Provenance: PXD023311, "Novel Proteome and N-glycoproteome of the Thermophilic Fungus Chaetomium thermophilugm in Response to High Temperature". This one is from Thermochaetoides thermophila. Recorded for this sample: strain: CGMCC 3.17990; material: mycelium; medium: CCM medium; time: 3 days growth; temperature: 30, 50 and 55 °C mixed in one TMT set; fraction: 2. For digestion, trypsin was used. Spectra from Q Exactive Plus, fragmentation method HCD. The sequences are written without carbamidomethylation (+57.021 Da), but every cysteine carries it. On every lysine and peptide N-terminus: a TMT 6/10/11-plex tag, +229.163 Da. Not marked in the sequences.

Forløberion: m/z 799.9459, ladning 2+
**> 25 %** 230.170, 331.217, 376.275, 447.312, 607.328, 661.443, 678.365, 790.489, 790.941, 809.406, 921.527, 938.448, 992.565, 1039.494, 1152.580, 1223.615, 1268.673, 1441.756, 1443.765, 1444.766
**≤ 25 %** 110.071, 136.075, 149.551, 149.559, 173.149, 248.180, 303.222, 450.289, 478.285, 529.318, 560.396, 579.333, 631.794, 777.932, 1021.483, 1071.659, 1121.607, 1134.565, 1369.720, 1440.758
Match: TFEAMETLAK - confident, 99%
Modifications: only the fixed ones
Molecular formula: C66[13C]8H121N13[15N]2O21S
Error: -1.2 ppm
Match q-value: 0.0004
Observed mass: 1597.877 Da
Fragment ions: 376.275 -> y1; 447.312 -> y2; 560.396 -> y3; 661.443 -> y4; 790.489 -> y5; 921.527 -> y6; 992.565 -> y7; 1121.607 -> y8; 1268.673 -> y9; 331.217 -> b1; 478.285 -> b2; 607.328 -> b3; 678.365 -> b4; 809.406 -> b5; 938.448 -> b6; 1039.494 -> b7; 1152.580 -> b8; 1223.615 -> b9; 1021.483 -> b7-H2O; 1134.565 -> b8-H2O; 303.222 -> a1; 450.289 -> a2; 579.333 -> a3; 790.941 -> precursor-H2O^2; 230.170 -> whole tag